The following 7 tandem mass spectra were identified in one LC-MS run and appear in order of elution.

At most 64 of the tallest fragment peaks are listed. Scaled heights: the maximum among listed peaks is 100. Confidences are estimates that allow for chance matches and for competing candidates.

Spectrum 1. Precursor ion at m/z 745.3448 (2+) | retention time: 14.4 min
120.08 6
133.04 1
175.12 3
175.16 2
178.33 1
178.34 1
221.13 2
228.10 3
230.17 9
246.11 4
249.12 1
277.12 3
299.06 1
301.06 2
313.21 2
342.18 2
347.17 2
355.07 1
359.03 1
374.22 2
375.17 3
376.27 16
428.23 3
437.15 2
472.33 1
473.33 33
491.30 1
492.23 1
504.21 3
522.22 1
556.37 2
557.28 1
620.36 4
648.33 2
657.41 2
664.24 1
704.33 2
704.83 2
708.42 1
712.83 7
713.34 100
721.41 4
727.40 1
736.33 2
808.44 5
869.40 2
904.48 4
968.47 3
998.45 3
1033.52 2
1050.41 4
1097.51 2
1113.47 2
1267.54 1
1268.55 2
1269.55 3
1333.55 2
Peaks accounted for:
  376.27 y1 +K[+229.1629]
  491.30 y2 +D
  869.40 y5 +C[+57.0215]SM
  998.45 y6 +E
  1113.47 y7 +D
  492.23 b2 +[+229.1629]-M[+15.9949]D
  428.23 b2-CH4SO
  557.28 b3-CH4SO
  1050.41 b7-CH4SO
  713.34 parent-CH4SO++
  736.33 parent-H2O++
  133.04 imm(C(cam))
  230.17 intact tag
Likeliest peptide: [+229.1629]-M[+15.9949]DEC[+57.0215]SMDK[+229.1629]
Match confidence: probable, 90%
From protein: Asparagine--tRNA ligase (asnS, A0A6P1ZBL7); Location: 403-410

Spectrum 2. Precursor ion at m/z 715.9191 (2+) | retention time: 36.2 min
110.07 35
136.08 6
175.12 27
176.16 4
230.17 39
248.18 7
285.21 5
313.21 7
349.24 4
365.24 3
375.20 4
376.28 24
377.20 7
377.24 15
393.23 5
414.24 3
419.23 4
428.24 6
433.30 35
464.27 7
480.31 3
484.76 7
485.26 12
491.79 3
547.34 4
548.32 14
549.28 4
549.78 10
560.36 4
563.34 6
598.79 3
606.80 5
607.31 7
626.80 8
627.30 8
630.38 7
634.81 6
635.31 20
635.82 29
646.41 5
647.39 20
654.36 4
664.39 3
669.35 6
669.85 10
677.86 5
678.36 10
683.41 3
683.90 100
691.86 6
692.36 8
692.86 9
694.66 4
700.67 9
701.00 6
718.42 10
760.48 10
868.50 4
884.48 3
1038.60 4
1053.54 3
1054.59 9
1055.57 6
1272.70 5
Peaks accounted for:
  376.28 y1 +K[+229.1629]
  654.36 y3 +YD
  868.50 y5 +TL
  1038.60 y7 +AV
  393.23 b1 +[+229.1629]-Y
  464.27 b2 +A
  563.34 b3 +V
  664.39 b4 +T
  365.24 a1
  136.08 imm(Y)
  230.17 intact tag
Likeliest peptide: [+229.1629]-YAVTLYDK[+229.1629]
Match confidence: probable, 90%

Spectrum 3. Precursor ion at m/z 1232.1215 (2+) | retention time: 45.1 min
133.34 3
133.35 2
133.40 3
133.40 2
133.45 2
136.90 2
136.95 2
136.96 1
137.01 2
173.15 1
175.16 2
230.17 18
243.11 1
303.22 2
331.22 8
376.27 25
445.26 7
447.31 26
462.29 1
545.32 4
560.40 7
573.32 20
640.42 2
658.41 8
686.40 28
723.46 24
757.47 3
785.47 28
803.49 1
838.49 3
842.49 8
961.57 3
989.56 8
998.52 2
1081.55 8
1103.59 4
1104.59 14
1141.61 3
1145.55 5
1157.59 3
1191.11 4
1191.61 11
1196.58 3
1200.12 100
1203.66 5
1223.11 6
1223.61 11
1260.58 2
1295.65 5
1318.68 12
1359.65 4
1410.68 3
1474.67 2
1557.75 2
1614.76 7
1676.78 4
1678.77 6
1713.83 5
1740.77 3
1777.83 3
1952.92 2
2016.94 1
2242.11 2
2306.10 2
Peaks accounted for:
  376.27 y1 +K[+229.1629]
  447.31 y2 +A
  560.40 y3 +I
  723.46 y4 +Y
  838.49 y5 +D
  998.52 y6 +C[+57.0215]
  1145.55 y7 +M[+15.9949]
  1260.58 y8 +D
  1359.65 y9 +V
  1474.67 y10 +D
  1678.77 y12 +GF
  1777.83 y13 +V
  331.22 b1 +[+229.1629]-T
  445.26 b2 +N
  573.32 b3 +Q
  686.40 b4 +I
  785.47 b5 +V
  842.49 b6 +G
  989.56 b7 +F
  1104.59 b8 +D
  1203.66 b9 +V
  1318.68 b10 +D
  1740.77 b13 +M[+15.9949]C[+57.0215]D
  1081.55 y7-CH4SO
  1196.58 y8-CH4SO
  1295.65 y9-CH4SO
  1410.68 y10-CH4SO
  1557.75 y11-CH4SO
  1614.76 y12-CH4SO
  1713.83 y13-CH4SO
  1676.78 b13-CH4SO
  1952.92 b15-CH4SO
  303.22 a1
  545.32 a3
  658.41 a4
  757.47 a5
  961.57 a7
  1200.12 parent-CH4SO++
  1223.11 parent-H2O++
  1223.61 parent-NH3++
  243.11 int. NQ
  230.17 intact tag
Likeliest peptide: [+229.1629]-TNQIVGFDVDM[+15.9949]C[+57.0215]DYIAK[+229.1629]
Match confidence: secure, 99%
From protein: Amino acid ABC transporter substrate-binding protein (DQK91_12575, A0A6P1ZHA6); Location: 54-70

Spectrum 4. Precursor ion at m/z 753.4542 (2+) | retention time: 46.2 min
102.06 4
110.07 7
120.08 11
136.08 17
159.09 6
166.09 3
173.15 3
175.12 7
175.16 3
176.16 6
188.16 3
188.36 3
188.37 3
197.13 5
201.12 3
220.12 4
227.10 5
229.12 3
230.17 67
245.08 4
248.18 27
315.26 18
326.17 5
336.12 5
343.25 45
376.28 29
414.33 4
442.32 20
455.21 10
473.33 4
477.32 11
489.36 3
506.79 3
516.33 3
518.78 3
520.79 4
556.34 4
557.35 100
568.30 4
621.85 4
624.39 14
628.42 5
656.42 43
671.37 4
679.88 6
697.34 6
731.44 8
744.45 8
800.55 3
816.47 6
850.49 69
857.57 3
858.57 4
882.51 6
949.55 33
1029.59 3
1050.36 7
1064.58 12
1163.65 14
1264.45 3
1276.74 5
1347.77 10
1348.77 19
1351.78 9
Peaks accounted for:
  376.28 y1 +K[+229.1629]
  477.32 y2 +T
  624.39 y3 +F
  850.49 y5 +PE
  949.55 y6 +V
  1064.58 y7 +D
  1163.65 y8 +V
  343.25 b1 +[+229.1629]-L
  442.32 b2 +V
  557.35 b3 +D
  656.42 b4 +V
  882.51 b6 +PE
  1029.59 b7 +F
  315.26 a1
  414.33 a2
  628.42 a4
  744.45 parent-H2O++
  197.13 int. VP
  227.10 int. PE
  326.17 int. VPE
  102.06 imm(E)
  120.08 imm(F)
  230.17 intact tag
Likeliest peptide: [+229.1629]-LVDVPEFTK[+229.1629]
Match confidence: secure, 99%

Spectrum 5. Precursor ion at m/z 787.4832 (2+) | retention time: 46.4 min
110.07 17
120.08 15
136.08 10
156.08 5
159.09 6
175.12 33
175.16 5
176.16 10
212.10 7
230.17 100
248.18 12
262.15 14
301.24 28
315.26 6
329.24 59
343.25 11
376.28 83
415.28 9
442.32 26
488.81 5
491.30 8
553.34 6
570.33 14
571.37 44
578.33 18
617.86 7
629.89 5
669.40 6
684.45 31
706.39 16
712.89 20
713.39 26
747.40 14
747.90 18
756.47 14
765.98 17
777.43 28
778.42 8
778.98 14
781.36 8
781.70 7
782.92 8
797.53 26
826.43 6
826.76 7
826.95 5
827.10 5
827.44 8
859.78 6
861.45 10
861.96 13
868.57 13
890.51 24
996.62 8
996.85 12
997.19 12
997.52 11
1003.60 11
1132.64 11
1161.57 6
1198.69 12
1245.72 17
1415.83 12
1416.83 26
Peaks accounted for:
  376.28 y1 +K[+229.1629]
  491.30 y2 +D
  578.33 y3 +S
  706.39 y4 +Q
  777.43 y5 +A
  890.51 y6 +L
  1003.60 y7 +I
  1132.64 y8 +E
  1245.72 y9 +I
  329.24 b1 +[+229.1629]-V
  442.32 b2 +I
  571.37 b3 +E
  684.45 b4 +I
  797.53 b5 +L
  868.57 b6 +A
  996.62 b7 +Q
  1198.69 b9 +SD
  301.24 a1
  778.98 parent-NH3++
  230.17 intact tag
Likeliest peptide: [+229.1629]-VIEILAQSDK[+229.1629]
Match confidence: secure, 99%

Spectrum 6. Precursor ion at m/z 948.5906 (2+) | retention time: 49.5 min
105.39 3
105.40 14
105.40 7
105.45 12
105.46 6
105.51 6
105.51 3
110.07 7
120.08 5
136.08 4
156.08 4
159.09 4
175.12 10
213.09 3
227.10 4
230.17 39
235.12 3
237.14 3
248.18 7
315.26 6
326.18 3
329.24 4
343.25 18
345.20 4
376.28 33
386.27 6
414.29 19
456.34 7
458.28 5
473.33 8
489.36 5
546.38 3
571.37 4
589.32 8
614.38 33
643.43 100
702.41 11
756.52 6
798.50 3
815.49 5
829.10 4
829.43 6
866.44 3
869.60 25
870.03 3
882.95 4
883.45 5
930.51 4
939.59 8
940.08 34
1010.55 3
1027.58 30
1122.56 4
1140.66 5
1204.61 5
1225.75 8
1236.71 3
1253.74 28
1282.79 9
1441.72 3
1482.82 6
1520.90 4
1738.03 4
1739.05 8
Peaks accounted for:
  376.28 y1 +K[+229.1629]
  489.36 y2 +L
  546.38 y3 +G
  643.43 y4 +P
  756.52 y5 +I
  869.60 y6 +L
  1282.79 y10
  386.27 b1 +[+229.1629]-R
  614.38 b3 +LD
  798.50 b5 +AI
  1027.58 b7 +ND
  1140.66 b8 +L
  1253.74 b9 +I
  1520.90 b12 +PGL
  1010.55 b7-NH3
  1236.71 b9-NH3
  1225.75 a9
  939.59 parent-H2O++
  940.08 parent-NH3++
  230.17 intact tag
Likeliest peptide: [+229.1629]-RLDAINDLIPGLK[+229.1629]
Match confidence: secure, 99%
From protein: Dabb family protein (DQK91_08860, A0A6P1ZHN5); Location: 25-37

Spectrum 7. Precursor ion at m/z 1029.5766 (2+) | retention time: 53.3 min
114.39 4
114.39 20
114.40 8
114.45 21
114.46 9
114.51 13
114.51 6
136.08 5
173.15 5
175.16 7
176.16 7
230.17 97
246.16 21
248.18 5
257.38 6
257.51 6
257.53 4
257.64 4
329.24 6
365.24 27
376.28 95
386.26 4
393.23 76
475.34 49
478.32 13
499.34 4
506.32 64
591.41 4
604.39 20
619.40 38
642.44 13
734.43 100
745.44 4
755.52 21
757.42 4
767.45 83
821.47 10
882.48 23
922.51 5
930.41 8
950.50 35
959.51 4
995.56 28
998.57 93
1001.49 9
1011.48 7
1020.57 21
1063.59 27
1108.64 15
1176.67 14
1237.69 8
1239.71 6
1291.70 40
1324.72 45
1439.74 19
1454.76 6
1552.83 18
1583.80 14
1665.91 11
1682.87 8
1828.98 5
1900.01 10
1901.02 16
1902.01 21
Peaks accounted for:
  376.28 y1 +K[+229.1629]
  475.34 y2 +V
  604.39 y3 +E
  767.45 y4 +Y
  882.48 y5 +D
  995.56 y6 +L
  1108.64 y7 +I
  1237.69 y8 +E
  1324.72 y9 +S
  1439.74 y10 +D
  1552.83 y11 +L
  1665.91 y12 +I
  393.23 b1 +[+229.1629]-Y
  506.32 b2 +I
  619.40 b3 +L
  734.43 b4 +D
  821.47 b5 +S
  950.50 b6 +E
  1063.59 b7 +I
  1176.67 b8 +L
  1291.70 b9 +D
  1454.76 b10 +Y
  1583.80 b11 +E
  1682.87 b12 +V
  365.24 a1
  478.32 a2
  591.41 a3
  922.51 a6
  1020.57 parent-H2O++
  136.08 imm(Y)
  230.17 intact tag
Likeliest peptide: [+229.1629]-YILDSEILDYEVK[+229.1629]
Match confidence: secure, 99%

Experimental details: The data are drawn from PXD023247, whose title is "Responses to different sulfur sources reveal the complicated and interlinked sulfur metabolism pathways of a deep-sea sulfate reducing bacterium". The analysed material came from Oceanidesulfovibrio marinus. Sample conditions: run type: fraction series; strain: CS1; material: cells. Protease for the digest: trypsin. Spectra from Q Exactive Plus, fragmentation method HCD.